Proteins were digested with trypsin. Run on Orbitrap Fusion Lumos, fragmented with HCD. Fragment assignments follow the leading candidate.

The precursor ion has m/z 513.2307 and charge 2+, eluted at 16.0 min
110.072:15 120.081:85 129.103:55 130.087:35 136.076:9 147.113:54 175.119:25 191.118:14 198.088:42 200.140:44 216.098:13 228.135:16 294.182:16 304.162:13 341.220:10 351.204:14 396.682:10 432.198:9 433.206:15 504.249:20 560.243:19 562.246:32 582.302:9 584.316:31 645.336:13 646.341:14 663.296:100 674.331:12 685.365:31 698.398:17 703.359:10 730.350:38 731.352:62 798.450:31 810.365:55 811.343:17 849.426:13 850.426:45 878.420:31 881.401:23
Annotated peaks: y1 at 175.119, y2 at 304.162, y3 at 433.206, y4 at 562.246, y5 at 663.296, y6 at 810.365, y7 at 881.401, b3 at 216.098, y6-H2O^2+ at 396.682, y7-H2O^2+ at 432.198, b3-H2O at 198.088, immonium F at 120.081
Rank 1: GSAFTEEER (prob. 99%)
Modified residues: none | Elemental formula: C42H64N12O18 | Explained intensity: 38% | Cleavages seen: 7 of 8 | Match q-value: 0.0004 | Precursor neutral mass: 1024.447 Da